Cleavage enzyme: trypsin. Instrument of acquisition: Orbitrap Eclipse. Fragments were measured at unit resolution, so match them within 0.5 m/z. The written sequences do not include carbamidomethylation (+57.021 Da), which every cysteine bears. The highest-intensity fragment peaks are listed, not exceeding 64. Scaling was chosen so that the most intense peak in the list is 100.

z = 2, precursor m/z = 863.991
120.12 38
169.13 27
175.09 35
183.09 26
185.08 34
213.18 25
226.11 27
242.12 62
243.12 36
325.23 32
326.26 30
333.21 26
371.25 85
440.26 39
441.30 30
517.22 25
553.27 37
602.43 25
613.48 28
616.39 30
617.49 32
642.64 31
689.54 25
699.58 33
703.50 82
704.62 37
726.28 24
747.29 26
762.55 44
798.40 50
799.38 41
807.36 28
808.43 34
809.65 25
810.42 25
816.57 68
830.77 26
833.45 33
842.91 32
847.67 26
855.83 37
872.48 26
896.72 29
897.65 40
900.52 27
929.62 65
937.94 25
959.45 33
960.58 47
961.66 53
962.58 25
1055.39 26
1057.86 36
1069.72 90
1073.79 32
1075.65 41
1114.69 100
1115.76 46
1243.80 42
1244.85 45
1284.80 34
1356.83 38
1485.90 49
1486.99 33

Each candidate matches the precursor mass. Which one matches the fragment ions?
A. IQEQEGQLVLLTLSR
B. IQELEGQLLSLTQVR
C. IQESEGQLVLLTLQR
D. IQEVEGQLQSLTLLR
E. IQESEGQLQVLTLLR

Option B. Ion types: b and y; matched: 6 for A, 15 for B, 8 for C, 8 for D and 7 for E.

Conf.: almost certain, 99%
Fragment matches: 175.09 y1 +R | 616.39 y5 | 703.50 y6 +S | 816.57 y7 +L | 929.62 y8 +L | 1057.86 y9 +Q | 1114.69 y10 +G | 1243.80 y11 +E | 1356.83 y12 +L | 1485.90 y13 +E | 807.36 y14^2+ +Q | 242.12 b2 +IQ | 371.25 b3 +E | 798.40 b7 | 613.48 b5 or y11-18^2+ | 704.62 y6 iso1 | 1115.76 y10 iso1 | 1486.99 y13 iso1